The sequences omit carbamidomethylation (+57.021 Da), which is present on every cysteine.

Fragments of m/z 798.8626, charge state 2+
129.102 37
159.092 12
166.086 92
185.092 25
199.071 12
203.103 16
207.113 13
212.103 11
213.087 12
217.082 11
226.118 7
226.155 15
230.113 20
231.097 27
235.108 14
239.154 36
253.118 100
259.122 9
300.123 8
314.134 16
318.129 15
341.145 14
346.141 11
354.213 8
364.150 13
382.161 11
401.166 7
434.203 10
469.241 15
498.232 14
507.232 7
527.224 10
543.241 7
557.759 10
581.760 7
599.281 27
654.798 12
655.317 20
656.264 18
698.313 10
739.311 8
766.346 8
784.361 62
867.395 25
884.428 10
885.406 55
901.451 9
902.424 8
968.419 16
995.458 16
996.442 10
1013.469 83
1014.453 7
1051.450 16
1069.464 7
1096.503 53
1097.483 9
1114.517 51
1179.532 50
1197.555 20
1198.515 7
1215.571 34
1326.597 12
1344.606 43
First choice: KPQDWETQTTESF [secure, 99%]
Monoisotopic mass: 1595.7104 Da
Intensity explained: 77%
Bonds covered: 11 of 12
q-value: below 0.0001
Protein match: Minor extracellular protease vpr (SMACR_06677, A0A8S8ZWB8)
Residues: 848-860
Peak identities:
129.102 37 n/a
159.092 12 W immonium
166.086 92 y1
185.092 25 internal TT-H2O
199.071 12 internal ES-H2O
203.103 16 internal TT
207.113 13 n/a
212.103 11 internal TQ-H2O
213.087 12 internal ET-H2O
217.082 11 internal ES
226.118 7 internal PQ
226.155 15 b2
230.113 20 internal TQ
231.097 27 internal ET
235.108 14 y2-H2O
239.154 36 n/a
253.118 100 y2
259.122 9 n/a
300.123 8 n/a
314.134 16 n/a
318.129 15 internal TES
341.145 14 internal PQD
346.141 11 n/a
354.213 8 b3
364.150 13 y3-H2O
382.161 11 y3
401.166 7 n/a
434.203 10 b7-H2O++
469.241 15 b4
498.232 14 b8-H2O++
507.232 7 b8++
527.224 10 internal PQDW
543.241 7 n/a
557.759 10 b9++
581.760 7 n/a
599.281 27 b10-H2O++
654.798 12 n/a
655.317 20 b5
656.264 18 internal PQDWE
698.313 10 n/a
739.311 8 n/a
766.346 8 b6-H2O
784.361 62 b6
867.395 25 b7-H2O
884.428 10 n/a
885.406 55 b7
901.451 9 n/a
902.424 8 n/a
968.419 16 n/a
995.458 16 b8-H2O
996.442 10 b8-NH3
1013.469 83 b8
1014.453 7 n/a
1051.450 16 n/a
1069.464 7 n/a
1096.503 53 b9-H2O
1097.483 9 b9-NH3
1114.517 51 b9
1179.532 50 n/a
1197.555 20 b10-H2O
1198.515 7 n/a
1215.571 34 b10
1326.597 12 b11-H2O
1344.606 43 b11

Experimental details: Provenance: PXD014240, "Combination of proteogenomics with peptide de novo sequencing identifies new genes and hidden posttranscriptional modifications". Material from Sordaria macrospora was analysed. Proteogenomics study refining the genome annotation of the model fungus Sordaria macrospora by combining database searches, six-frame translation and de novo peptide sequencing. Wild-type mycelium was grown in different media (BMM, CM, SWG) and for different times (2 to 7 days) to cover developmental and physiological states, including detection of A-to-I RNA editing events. Sample conditions: strain: R19027 (wild type); genotype: wild type; genome: PRJNA391581; material: mycelium; time: 7 days; medium: BMM liquid medium; method: trypsin digestion, pH 8. The digesting enzyme was trypsin.